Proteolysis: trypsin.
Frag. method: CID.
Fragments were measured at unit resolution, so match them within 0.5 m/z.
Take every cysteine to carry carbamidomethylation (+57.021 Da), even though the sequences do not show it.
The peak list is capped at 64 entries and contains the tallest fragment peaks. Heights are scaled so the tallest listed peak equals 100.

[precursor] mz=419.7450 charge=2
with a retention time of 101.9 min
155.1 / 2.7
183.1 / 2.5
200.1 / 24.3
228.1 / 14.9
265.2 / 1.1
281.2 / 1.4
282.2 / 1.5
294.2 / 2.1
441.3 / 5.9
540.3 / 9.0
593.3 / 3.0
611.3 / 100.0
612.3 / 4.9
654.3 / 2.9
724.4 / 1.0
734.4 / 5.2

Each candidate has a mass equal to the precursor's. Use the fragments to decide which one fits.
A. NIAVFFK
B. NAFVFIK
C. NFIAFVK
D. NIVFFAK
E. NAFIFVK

Option: A; peptide: NIAVFFK. The number of matched b and y ions is 6 for A, 1 for B, 2 for C, 3 for D and 2 for E.

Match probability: 0.99
Assigned peaks:
y5	611.3
a2	200.1
b2	228.1
y4	540.3
y3	441.3
y5 iso1	612.3
y5-H2O	593.3
y2	294.2
b3-NH3	282.2
b3-H2O	281.2
y6	724.4